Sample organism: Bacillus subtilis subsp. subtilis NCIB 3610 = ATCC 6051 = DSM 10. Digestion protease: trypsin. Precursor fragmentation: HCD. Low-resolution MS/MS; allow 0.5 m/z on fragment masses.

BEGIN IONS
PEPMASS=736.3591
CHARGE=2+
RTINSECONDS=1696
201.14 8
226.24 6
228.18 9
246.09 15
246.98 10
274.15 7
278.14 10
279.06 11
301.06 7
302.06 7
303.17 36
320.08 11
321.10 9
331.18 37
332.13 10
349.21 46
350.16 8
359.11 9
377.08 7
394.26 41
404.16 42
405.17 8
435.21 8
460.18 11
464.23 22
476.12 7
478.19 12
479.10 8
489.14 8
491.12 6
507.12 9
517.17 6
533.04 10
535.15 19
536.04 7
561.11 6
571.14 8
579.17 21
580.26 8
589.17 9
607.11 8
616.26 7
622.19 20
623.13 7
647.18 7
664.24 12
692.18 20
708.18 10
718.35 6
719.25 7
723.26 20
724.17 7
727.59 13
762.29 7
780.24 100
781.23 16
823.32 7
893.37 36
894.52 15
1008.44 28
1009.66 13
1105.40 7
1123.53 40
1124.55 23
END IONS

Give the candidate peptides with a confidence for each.
GKYDDIGTSMTGVK, firm

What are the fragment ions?
y2 246.09, y3 303.17, y4 404.16, y5 535.15, y6 622.19, y7 723.26, y8 780.24, y9 893.37, y10 1008.44, y11 1123.53, b3 349.21, b4 464.23, b5 579.17, b6 692.18, y2-H2O 228.18, y5-H2O 517.17, y8-H2O 762.29, y11-H2O 1105.40, b3-H2O 331.18, b5-H2O 561.11, a6 664.24, precursor-H2O²⁺ 727.59, b3 M+1 350.16, y4 M+1 405.17, y5 M+1 536.04, b5 M+1 580.26, y6 M+1 623.13, y7 M+1 724.17, y8 M+1 781.23, y9 M+1 894.52, y11 M+1 1124.55

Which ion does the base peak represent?
m/z 780.24: y8, the last 8 residues (GTSMTGVK), charge 1+.

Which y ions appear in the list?
y2, y3, y4, y5, y6, y7, y8, y9, y10 and y11.

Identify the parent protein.
Glycine betaine-binding protein OpuAC (opuAC, P46922), residues 260 to 273.

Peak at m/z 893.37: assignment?
m/z 893.37, ion y9, the last 9 residues (IGTSMTGVK), charge 1+.